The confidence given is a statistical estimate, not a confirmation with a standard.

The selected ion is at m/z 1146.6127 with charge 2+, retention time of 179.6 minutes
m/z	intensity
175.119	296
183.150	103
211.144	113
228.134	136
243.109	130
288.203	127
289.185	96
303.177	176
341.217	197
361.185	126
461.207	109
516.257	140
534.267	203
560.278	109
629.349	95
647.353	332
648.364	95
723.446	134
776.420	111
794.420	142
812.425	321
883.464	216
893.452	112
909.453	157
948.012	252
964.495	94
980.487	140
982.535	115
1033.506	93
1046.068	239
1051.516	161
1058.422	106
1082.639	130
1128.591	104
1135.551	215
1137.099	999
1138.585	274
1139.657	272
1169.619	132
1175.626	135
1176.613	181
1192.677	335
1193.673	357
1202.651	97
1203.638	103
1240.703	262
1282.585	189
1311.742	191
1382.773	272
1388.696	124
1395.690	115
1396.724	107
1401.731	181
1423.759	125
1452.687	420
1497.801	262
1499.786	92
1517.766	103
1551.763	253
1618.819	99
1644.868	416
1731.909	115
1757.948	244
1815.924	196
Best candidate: IINITSVVGLM[+15.9949]GNAGQANYAAAK [high]
Formula: C99H166N28O32S
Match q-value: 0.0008
Stretches of unproven order: I4-V7, G12-N13, G15-A20, A21-K23
Peak annotations: y3 289.185 | b3 341.217 | b7-H2O 723.446 | y9 893.452 | y10 964.495 | y21 2+ 1033.506 | y12 1135.551 | b11-H2O 1139.657 | y13 1282.585 | y15-CH4SO 1388.696 | y14 1395.690 | y15 1452.687 | y16 1551.763
Probably mixed in: EAPVHLFDAATGGPTANQLILR, charge 2, m/z 1146.11; its peaks: y1 175.119 | y2 288.203 | b5 534.267 | b6 647.353 | b7 794.420 | b8 909.453 | b9 980.487 | b10 1051.516 | y10 1082.639 | y12 1240.703 | y13 1311.742 | y14 1382.773 | y15 1497.801 | y16 1644.868 | y17 1757.948

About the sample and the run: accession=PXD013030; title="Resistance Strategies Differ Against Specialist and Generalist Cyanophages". Sample details: organism: Synechococcus; treatment: cyanophage infection. The protein sample was treated with trypsin for digestion. These are HCD spectra acquired on Q Exactive.